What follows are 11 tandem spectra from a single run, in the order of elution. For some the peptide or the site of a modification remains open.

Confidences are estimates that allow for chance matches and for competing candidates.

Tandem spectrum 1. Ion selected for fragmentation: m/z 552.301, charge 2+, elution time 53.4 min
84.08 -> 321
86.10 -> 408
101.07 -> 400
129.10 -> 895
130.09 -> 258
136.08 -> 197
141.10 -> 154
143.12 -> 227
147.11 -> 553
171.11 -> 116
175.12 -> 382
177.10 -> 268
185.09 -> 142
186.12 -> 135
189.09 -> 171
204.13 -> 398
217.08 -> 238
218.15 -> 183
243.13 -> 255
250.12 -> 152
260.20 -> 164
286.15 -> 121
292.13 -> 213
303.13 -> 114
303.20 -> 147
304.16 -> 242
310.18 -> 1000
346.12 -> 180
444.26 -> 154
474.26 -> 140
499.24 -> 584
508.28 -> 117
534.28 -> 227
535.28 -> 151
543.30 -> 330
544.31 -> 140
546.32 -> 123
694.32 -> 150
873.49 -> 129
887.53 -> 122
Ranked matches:
  SEELVKAEAK (prob. 0.99)
Elemental formula: C47H82N12O18
Monoisotopic mass: 1102.5870 Da
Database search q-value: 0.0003
Precursor neutral mass: 1102.587 Da
Peak labels: 84.08: imm K-NH3, 86.10: imm L/I, 129.10: y1-H2O, 130.09: y1-NH3, 147.11: y1, 189.09: a2, 217.08: b2, 218.15: y2, 346.12: b3, 444.26: y8^2+, 543.30: parent-H2O^2+, 546.32: y5, 887.53: y8

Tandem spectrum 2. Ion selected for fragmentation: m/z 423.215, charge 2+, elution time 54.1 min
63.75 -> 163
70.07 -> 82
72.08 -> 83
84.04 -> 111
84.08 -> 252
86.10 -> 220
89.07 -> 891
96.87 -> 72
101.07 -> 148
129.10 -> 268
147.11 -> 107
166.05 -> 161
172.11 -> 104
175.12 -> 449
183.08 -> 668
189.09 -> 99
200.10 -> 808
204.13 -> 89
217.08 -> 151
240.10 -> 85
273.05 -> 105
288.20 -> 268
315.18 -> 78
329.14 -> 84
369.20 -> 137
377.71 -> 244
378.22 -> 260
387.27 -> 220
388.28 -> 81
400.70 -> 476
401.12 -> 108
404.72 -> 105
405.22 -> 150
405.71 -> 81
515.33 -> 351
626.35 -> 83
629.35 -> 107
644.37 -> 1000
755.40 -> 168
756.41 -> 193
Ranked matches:
  SEFIHGR (prob. 0.85)
Elemental formula: C37H56N12O11
Monoisotopic mass: 844.4192 Da
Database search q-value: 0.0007
Precursor neutral mass: 844.415 Da
Peak labels: 84.04: imm E-H2O, 86.10: imm L/I, 175.12: y1, 189.09: a2, 217.08: b2, 315.18: y5^2+, 369.20: y3, 629.35: y5
Likely co-fragmented peptide: AQEQVLR (2+, m/z 422.24): 200.10: b2, 288.20: y2, 329.14: b3, 387.27: y3, 515.33: y4, 644.37: y5

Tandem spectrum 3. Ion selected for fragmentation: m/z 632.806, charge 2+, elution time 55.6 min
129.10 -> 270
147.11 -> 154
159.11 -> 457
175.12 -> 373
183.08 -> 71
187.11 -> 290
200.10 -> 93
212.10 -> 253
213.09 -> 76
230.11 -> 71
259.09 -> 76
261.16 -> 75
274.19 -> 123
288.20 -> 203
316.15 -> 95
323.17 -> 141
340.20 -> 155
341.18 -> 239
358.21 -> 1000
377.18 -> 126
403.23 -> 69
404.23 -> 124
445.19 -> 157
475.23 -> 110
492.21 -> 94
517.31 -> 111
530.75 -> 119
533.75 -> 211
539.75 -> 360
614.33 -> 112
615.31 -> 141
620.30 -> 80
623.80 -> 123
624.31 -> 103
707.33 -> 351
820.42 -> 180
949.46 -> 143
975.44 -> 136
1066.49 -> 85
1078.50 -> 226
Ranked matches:
  SVEELSKDSDR (prob. 0.99)
Elemental formula: C50H85N15O23
Monoisotopic mass: 1263.5943 Da
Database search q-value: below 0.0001
Precursor neutral mass: 1263.597 Da
Peak labels: 159.11: a2, 175.12: y1, 187.11: b2, 259.09: int(EE), 316.15: b3, 377.18: y3, 445.19: b4, 475.23: y8^2+, 492.21: y4, 530.75: y9-H2O^2+, 539.75: y9^2+, 620.30: y5, 623.80: parent-H2O^2+, 707.33: y6, 820.42: y7, 949.46: y8, 1078.50: y9

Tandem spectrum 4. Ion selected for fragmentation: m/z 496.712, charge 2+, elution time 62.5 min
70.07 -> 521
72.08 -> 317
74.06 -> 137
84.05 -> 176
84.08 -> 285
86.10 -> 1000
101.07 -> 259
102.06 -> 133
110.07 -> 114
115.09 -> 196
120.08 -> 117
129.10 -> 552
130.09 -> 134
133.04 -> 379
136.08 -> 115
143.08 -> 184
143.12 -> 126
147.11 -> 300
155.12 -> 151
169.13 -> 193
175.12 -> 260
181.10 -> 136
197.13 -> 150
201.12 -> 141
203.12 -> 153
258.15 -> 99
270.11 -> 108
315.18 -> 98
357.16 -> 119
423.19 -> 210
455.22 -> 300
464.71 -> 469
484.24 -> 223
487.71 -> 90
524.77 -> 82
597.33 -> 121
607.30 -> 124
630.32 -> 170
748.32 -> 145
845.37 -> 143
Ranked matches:
  M[+15.9949]PGDDWQK (prob. 0.90)
Elemental formula: C42H61N11O15S
Monoisotopic mass: 991.4069 Da
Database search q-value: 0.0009
Precursor neutral mass: 991.409 Da
Peak labels: 70.07: imm P, 84.05: imm Q-NH3, 84.08: imm K-NH3, 101.07: imm Q, 129.10: y1-H2O, 130.09: y1-NH3, 147.11: y1, 181.10: b2-CH4SO, 258.15: y2-NH3, 423.19: y7^2+, 464.71: parent-CH4SO^2+, 487.71: parent-H2O^2+, 748.32: y6, 845.37: y7

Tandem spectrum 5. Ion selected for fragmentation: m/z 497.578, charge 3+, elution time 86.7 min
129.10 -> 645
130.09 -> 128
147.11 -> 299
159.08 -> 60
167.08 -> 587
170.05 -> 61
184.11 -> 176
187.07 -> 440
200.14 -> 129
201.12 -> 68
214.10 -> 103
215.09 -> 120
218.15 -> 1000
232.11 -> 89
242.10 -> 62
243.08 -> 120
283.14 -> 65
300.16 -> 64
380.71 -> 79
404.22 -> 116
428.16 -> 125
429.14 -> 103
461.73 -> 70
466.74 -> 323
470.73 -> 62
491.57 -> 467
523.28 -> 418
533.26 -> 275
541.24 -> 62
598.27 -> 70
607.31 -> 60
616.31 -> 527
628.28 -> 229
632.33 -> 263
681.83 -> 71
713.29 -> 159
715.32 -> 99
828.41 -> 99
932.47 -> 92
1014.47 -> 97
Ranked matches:
  QMGELGDKVEADAK (prob. 0.99)
Elemental formula: C61H103N17O24S
Monoisotopic mass: 1489.7083 Da
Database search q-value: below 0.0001
Precursor neutral mass: 1489.712 Da
Peak labels: 129.10: y1-H2O, 130.09: y1-NH3, 147.11: y1, 159.08: int(GE-CO), 187.07: int(GE), 200.14: y2-H2O, 201.12: y2-NH3, 218.15: y2, 232.11: a2, 242.10: b2-H2O, 243.08: b2-NH3, 300.16: int(GEL), 380.71: y7^2+, 404.22: y4, 428.16: b4-H2O, 429.14: b4-NH3, 466.74: y9^2+, 470.73: b9-H2O^2+, 491.57: parent-H2O^3+, 523.28: y10^2+, 533.26: y5, 541.24: b5-H2O, 598.27: b6-H2O, 607.31: y12-H2O^2+, 616.31: y12^2+, 628.28: b12-H2O^2+, 632.33: y6, 681.83: y13^2+, 713.29: b7-H2O, 932.47: y9

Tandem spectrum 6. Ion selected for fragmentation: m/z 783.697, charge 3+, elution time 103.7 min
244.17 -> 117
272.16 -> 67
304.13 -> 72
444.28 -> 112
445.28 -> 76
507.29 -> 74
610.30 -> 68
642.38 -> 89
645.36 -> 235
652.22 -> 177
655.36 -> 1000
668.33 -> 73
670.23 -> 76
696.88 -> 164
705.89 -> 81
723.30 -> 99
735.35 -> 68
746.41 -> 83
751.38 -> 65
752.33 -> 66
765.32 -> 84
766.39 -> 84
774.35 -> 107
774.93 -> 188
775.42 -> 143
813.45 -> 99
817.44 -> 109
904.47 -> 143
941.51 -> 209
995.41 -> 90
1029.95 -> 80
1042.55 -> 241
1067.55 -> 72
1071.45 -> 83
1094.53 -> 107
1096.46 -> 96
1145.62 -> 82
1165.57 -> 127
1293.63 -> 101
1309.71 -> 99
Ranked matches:
  FPYTTQM[+15.9949]EGPNYSATPEGKSK (prob. 0.90)
Elemental formula: C103H153N25O36S
Monoisotopic mass: 2348.0631 Da
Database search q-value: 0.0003
Precursor neutral mass: 2348.069 Da
Peak labels: 645.36: y6, 668.33: y13^2+, 746.41: y7, 817.44: y8, 904.47: y9, 1067.55: y10, 1071.45: b9

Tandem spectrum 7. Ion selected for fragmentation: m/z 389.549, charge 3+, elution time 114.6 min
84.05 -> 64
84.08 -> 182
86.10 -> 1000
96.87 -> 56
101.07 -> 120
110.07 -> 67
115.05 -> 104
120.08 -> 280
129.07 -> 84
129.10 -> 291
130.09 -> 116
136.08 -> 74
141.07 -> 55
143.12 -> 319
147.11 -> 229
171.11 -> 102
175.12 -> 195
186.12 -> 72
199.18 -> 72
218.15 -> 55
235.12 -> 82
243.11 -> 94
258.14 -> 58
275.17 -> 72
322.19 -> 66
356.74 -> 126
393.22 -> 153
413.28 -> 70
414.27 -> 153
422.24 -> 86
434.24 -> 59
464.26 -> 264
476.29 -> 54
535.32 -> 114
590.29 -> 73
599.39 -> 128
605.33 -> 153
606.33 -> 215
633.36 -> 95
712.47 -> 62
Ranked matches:
  FKQDALAAFR (prob. 0.99)
Elemental formula: C54H83N15O14
Monoisotopic mass: 1165.6244 Da
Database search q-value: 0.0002
Precursor neutral mass: 1165.625 Da
Peak labels: 84.05: imm Q-NH3, 84.08: imm K-NH3, 86.10: imm L/I, 101.07: imm Q, 120.08: imm F, 175.12: y1, 322.19: y2, 393.22: y3, 464.26: y4, 590.29: b5

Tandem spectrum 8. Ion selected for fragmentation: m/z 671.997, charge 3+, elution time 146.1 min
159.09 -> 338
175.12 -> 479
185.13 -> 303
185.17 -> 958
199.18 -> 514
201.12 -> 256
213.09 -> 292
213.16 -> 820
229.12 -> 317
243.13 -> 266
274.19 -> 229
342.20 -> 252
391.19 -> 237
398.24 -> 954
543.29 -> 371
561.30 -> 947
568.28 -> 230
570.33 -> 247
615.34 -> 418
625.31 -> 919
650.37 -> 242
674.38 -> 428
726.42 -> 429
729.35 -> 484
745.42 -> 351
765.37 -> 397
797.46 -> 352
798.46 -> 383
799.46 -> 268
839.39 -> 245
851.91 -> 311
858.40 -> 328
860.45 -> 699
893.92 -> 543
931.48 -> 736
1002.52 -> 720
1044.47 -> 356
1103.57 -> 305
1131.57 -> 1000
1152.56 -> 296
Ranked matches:
  VPDPIDQPPSGGDWLQHR (prob. 0.60)
Precursor neutral mass: 2012.969 Da
Peak labels: 159.09: imm W, 175.12: y1, 391.19: b4-H2O, 568.28: y15^3+, 625.31: y11^2+, 765.37: b7, 851.91: y15^2+, 1152.56: y10

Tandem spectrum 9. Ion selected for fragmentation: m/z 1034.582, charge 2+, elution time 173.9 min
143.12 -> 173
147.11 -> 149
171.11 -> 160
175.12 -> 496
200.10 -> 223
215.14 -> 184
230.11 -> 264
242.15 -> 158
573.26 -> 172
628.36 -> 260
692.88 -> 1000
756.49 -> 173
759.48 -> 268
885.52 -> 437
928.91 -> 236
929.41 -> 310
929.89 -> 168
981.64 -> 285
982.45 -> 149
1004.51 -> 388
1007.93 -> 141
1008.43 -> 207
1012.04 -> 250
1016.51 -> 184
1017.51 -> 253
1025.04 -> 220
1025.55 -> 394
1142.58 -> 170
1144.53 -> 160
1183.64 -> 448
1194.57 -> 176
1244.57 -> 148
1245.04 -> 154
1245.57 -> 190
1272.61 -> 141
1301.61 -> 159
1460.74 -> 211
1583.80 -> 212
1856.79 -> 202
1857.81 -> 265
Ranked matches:
  IAAVLTDERVDELIVAQGR (prob. 0.90)
Elemental formula: C89H154N26O30
Monoisotopic mass: 2067.1324 Da
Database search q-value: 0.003
Precursor neutral mass: 2067.149 Da
Peak labels: 175.12: y1, 242.15: int(AAV), 628.36: y11^2+, 692.88: y12^2+, 885.52: y8, 1183.64: b11, 1583.80: y14-NH3

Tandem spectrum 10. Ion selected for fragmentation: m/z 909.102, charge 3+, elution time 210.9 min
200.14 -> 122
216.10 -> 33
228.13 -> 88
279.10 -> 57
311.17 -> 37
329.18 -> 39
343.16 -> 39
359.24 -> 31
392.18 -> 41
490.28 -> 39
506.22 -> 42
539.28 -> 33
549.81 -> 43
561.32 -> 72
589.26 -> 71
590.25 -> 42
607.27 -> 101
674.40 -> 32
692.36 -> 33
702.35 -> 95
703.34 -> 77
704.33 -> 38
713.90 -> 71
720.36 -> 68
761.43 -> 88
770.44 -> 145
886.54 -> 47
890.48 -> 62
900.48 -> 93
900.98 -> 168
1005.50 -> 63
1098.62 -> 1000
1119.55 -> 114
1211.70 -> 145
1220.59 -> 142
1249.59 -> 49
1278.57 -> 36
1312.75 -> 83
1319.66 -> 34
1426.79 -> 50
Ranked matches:
  NLDMSM[+15.9949]VDKVEQVTNDESIAMALR (prob. 0.50)
  NLDM[+15.9949]SMVDKVEQVTNDESIAMALR (prob. 0.50)
The fragments leave the site open.
Precursor neutral mass: 2724.284 Da
Peak labels (first sequence): 200.14: a2, 228.13: b2, 311.17: int(QVT-H2O), 329.18: int(QVT), 343.16: b3, 359.24: y3, 490.28: y4, 561.32: y5, 674.40: y6, 761.43: y7, 890.48: y8, 1005.50: y9, 1119.55: y10, 1220.59: y11, 1249.59: y22^2+, 1278.57: b11, 1319.66: y12
Likely co-fragmented peptide: YDLNTLPDELKELVR (2+, m/z 909.49): 279.10: b2, 392.18: b3, 506.22: b4, 607.27: b5, 720.36: b6, 886.54: y7, 1098.62: y9, 1211.70: y10, 1312.75: y11, 1426.79: y12

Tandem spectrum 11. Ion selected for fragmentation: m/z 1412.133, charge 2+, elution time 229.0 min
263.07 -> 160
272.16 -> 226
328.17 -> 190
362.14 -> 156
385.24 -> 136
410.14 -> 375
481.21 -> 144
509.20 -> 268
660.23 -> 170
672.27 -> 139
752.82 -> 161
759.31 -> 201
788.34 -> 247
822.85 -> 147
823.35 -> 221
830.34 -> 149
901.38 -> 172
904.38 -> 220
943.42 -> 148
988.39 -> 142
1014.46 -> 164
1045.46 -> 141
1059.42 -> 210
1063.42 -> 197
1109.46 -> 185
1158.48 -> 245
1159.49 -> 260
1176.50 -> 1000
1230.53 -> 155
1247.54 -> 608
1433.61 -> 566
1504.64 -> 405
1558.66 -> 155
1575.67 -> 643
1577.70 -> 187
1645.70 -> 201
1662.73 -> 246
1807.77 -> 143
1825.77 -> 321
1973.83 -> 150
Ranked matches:
  MPVTTGDC[+57.0215]SNIAGEAASYFDM[+15.9949]VISAIS (prob. 0.80)
  PMVTTGDC[+57.0215]SNIAGEAASYFDM[+15.9949]VISAIS (prob. 0.10)
Two adjacent residues could be the other way round.
Precursor neutral mass: 2822.251 Da
Peak labels (first sequence): 263.07: int(DM[+15.9949]), 272.16: y3-H2O, 328.17: b3, 362.14: int(DM[+15.9949]V), 385.24: int(ISAI), 410.14: int(FDM[+15.9949]), 509.20: int(FDM[+15.9949]V), 1063.42: b10, 1158.48: b11-H2O, 1159.49: b11-NH3, 1176.50: b11, 1230.53: b12-NH3, 1247.54: b12, 1433.61: b14, 1504.64: b15, 1558.66: b16-NH3, 1575.67: b16, 1645.70: b17-NH3, 1662.73: b17, 1807.77: b18-H2O, 1825.77: b18

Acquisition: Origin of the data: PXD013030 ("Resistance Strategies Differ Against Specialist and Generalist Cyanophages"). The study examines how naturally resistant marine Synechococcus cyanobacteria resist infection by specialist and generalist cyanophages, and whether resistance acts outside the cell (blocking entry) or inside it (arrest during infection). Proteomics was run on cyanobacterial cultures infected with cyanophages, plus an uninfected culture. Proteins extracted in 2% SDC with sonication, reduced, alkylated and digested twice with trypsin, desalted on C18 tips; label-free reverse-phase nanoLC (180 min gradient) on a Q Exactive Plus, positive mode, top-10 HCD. The sample: organism: Synechococcus; treatment: cyanophage infection. The digesting enzyme was trypsin. Precursor fragmentation: HCD.